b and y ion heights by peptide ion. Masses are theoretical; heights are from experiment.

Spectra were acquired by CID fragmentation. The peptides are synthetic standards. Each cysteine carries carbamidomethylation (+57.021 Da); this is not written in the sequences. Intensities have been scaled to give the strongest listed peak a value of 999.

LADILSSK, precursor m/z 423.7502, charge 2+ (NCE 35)
662.372 / 999 "y6",
185.128 / 300 "b2",
733.409 / 180 "y7",
434.261 / 160 "y4",
321.177 / 110 "y3",
300.155 / 100 "b3",
547.345 / 100 "y5",
413.239 / 60 "b4",
526.324 / 60 "b5",
234.145 / 20 "y2",
147.113 / 10 "y1"

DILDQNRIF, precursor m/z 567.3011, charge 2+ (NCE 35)
484.762 / 999 "b8++",
968.516 / 639 "b8",
855.432 / 539 "b7",
453.246 / 500 "y7++",
792.400 / 380 "y6",
428.220 / 330 "b7++",
905.484 / 310 "y7",
549.314 / 200 "y4",
229.118 / 190 "b2",
677.373 / 150 "y5",
279.170 / 120 "y2",
342.202 / 110 "b3",
166.086 / 90 "y1",
457.229 / 80 "b4",
435.271 / 70 "y3",
585.288 / 60 "b5",
699.331 / 40 "b6",
509.788 / 20 "y8++"

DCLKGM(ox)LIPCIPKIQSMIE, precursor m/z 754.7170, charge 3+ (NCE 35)
1001.503 / 999 "b17++",
658.341 / 939 "y11++",
947.469 / 539 "b8",
1058.591 / 440 "y9",
659.322 / 430 "b11++",
474.238 / 260 "b8++",
945.507 / 190 "y8",
935.983 / 150 "b16++",
1315.675 / 150 "y11",
892.467 / 120 "b15++",
834.385 / 110 "b7",
1317.636 / 70 "b11",
828.438 / 60 "b14++",
937.501 / 60 "y16++",
261.145 / 50 "y2",
473.257 / 40 "y8++",
417.696 / 30 "b7++",
602.780 / 30 "b10++",
607.276 / 30 "y5",
721.301 / 30 "b6",
994.043 / 30 "y17++",
479.217 / 20 "y4",
517.244 / 20 "b4",
848.455 / 20 "y7",
276.065 / 10 "b2",
522.764 / 10 "b9++",
529.799 / 10 "y9++",
707.848 / 10 "b12++",
720.360 / 10 "y6"

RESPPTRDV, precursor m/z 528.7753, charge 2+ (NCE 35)
470.236 / 999 "b4",
286.151 / 230 "b2",
412.722 / 190 "b7++",
373.183 / 140 "b3",
771.400 / 120 "y7",
684.367 / 110 "y6",
450.725 / 90 "y8++",
668.336 / 70 "b6",
900.442 / 60 "y8",
342.687 / 40 "y6++",
587.315 / 40 "y5",
233.113 / 30 "y2",
389.214 / 20 "y3",
567.289 / 10 "b5"

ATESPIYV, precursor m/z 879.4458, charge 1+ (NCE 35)
762.367 / 999 "b7",
491.286 / 628 "y4",
599.304 / 422 "b6",
578.318 / 175 "y5",
281.150 / 62 "y2",
486.219 / 41 "b5",
707.361 / 41 "y6",
389.167 / 31 "b4"

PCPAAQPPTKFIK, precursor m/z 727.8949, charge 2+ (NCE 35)
830.513 / 999 "y7",
1197.699 / 909 "y11",
599.353 / 529 "y11++",
625.276 / 420 "b6",
258.091 / 250 "b2",
679.368 / 240 "y12++",
497.218 / 140 "b5",
1029.609 / 110 "y9",
598.300 / 90 "b11++",
426.181 / 70 "b4",
654.842 / 70 "b12++",
958.572 / 70 "y8",
1308.677 / 70 "b12",
407.265 / 40 "y3",
920.429 / 40 "b9",
1100.646 / 40 "y10",
515.308 / 30 "y9++",
535.360 / 30 "y4",
1048.524 / 30 "b10",
260.197 / 20 "y2",
550.827 / 20 "y10++",
636.408 / 20 "y5",
733.461 / 20 "y6",
1195.593 / 20 "b11",
355.143 / 10 "b3"

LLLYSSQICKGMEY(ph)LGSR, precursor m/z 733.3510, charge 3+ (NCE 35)
848.365 / 999 "y14++",
986.439 / 819 "y16++",
929.897 / 569 "y15++",
804.329 / 410 "y6",
697.862 / 330 "b12++",
805.445 / 290 "b7",
227.175 / 280 "b2",
340.259 / 260 "b3",
675.286 / 180 "y5",
640.762 / 140 "y10++",
632.342 / 120 "b11++",
1012.467 / 120 "b17++",
432.257 / 90 "y4",
560.746 / 90 "y9++",
1042.981 / 90 "y17++",
992.391 / 70 "y8",
677.387 / 60 "b6",
762.383 / 60 "b13++",
883.898 / 60 "b14++",
918.529 / 60 "b8",
319.172 / 50 "y3",
503.323 / 40 "b4",
935.369 / 40 "y7",
968.951 / 40 "b16++",
1078.560 / 40 "b9",
262.151 / 30 "y2",
468.188 / 30 "y7++",
590.355 / 30 "b5",
761.333 / 30 "y12++",
402.668 / 20 "y6++",
496.699 / 20 "y8++",
603.831 / 20 "b10++",
1206.655 / 20 "b10",
1263.677 / 10 "b11",
1394.717 / 10 "b12"

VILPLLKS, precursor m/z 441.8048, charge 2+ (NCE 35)
670.450 / 999 "y6",
557.366 / 679 "y5",
213.160 / 490 "b2",
326.244 / 270 "b3",
389.283 / 180 "b7++",
649.465 / 160 "b6",
335.729 / 130 "y6++",
234.145 / 40 "y2",
423.297 / 30 "b4",
777.560 / 30 "b7",
536.381 / 20 "b5",
783.534 / 20 "y7",
279.186 / 10 "y5++",
347.229 / 10 "y3"

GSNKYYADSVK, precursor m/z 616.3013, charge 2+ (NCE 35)
845.404 / 999 "y7",
682.341 / 589 "y6",
333.213 / 330 "y3",
899.389 / 290 "b8",
550.262 / 230 "b5",
544.275 / 200 "y9++",
519.277 / 180 "y5",
1085.490 / 130 "b10",
487.253 / 100 "y8++",
973.499 / 100 "y8",
387.199 / 90 "b4",
448.240 / 90 "y4",
713.325 / 90 "b6",
587.791 / 80 "y10++",
784.362 / 50 "b7",
986.421 / 50 "b9",
246.181 / 20 "y2",
259.104 / 20 "b3",
493.714 / 20 "b9++",
1087.542 / 20 "y9",
543.249 / 10 "b10++"

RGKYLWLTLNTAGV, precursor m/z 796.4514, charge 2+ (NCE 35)
709.401 / 999 "b12++",
917.536 / 749 "b7",
737.912 / 701 "b13++",
1131.667 / 500 "b9",
673.883 / 392 "b11++",
618.372 / 333 "b5",
804.452 / 333 "b6",
788.451 / 309 "y8",
1018.583 / 274 "b8",
675.367 / 262 "y7",
974.531 / 226 "y9",
623.359 / 214 "b10++",
1245.710 / 214 "b10",
461.235 / 131 "y5",
566.337 / 131 "b9++",
574.320 / 131 "y6",
505.288 / 95 "b4",
1087.615 / 71 "y10",
347.193 / 59 "y4",
689.890 / 59 "y12++",
342.225 / 48 "b3",
509.795 / 48 "b8++",
1346.758 / 24 "b11",
246.145 / 12 "y3",
459.271 / 12 "b7++",
1250.678 / 12 "y11"

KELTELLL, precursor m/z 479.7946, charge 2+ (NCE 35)
827.487 / 999 "b7",
414.247 / 649 "b7++",
714.403 / 390 "b6",
245.186 / 140 "y2",
358.270 / 120 "y3",
601.319 / 90 "b5",
371.229 / 80 "b3",
472.277 / 60 "b4",
588.360 / 50 "y5",
487.313 / 20 "y4",
701.444 / 20 "y6"

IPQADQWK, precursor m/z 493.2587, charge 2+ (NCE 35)
436.717 / 999 "y7++",
775.373 / 120 "y6",
647.315 / 70 "y5",
872.426 / 60 "y7",
461.251 / 40 "y3",
525.267 / 40 "b5",
211.144 / 20 "b2",
333.192 / 20 "y2",
388.190 / 20 "y6++",
576.278 / 20 "y4",
339.203 / 10 "b3",
839.405 / 10 "b7"